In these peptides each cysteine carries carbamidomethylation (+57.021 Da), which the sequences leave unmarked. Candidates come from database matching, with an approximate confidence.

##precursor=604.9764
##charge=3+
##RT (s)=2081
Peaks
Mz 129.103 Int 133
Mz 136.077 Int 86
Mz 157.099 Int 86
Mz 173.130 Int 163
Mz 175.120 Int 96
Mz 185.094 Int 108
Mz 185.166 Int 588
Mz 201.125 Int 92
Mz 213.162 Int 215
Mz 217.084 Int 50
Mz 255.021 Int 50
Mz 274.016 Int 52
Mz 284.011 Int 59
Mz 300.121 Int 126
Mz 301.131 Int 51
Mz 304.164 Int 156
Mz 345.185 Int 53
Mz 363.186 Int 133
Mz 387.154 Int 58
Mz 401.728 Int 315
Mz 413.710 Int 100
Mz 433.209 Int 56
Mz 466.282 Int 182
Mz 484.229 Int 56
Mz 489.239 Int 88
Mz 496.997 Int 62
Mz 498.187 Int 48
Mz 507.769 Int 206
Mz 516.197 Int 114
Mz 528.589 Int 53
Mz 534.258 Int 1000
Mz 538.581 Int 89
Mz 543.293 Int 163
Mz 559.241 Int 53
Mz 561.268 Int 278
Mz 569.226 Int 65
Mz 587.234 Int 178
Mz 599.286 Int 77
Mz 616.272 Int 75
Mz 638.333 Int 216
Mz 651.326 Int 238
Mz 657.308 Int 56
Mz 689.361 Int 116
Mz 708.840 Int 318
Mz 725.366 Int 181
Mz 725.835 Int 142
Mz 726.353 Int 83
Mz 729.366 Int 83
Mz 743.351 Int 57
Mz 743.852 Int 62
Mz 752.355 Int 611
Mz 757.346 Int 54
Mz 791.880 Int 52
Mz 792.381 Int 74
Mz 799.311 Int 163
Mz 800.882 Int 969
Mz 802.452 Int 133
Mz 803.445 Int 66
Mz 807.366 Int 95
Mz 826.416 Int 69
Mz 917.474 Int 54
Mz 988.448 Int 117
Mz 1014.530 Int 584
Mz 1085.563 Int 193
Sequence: VLPSDSEAPDLKQEER [confident]
Modified residues: none; Formula: C76H125N21O30; Error: +9.5 ppm; Explained intensity: 70%; Protein match: GTPase-activating protein and VPS9 domain-containing protein 1 (GAPVD1, Q14C86); Protein positions: 719-734; Precursor neutral mass: 1811.907 Da
Labelled peaks: 157.099 = internal PS-CO | 175.120 = y_1 | 185.094 = internal PS | 185.166 = a_2 | 213.162 = b_2 | 217.084 = internal SE | 300.121 = internal PSD | 304.164 = y_2 | 345.185 = y_5 2+ | 387.154 = internal QEE | 401.728 = y_6 2+ | 433.209 = y_3 | 507.769 = y_8 2+ | 516.197 = internal PSDSE | 534.258 = y_14 3+ | 543.293 = y_9 2+ | 561.268 = y_4 | 587.234 = internal PSDSEA | 651.326 = y_11 2+ | 689.361 = y_5 | 708.840 = y_12 2+ | 743.351 = y_13-H2O 2+ | 743.852 = y_13-H2O 2+ isotope | 752.355 = y_13 2+ | 791.880 = y_14-H2O 2+ | 792.381 = y_14-H2O 2+ isotope | 800.882 = y_14 2+ | 802.452 = y_6 | 917.474 = y_7 | 1014.530 = y_8 | 1085.563 = y_9

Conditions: Sample: Homo sapiens. MS2 fragmentation method: HCD.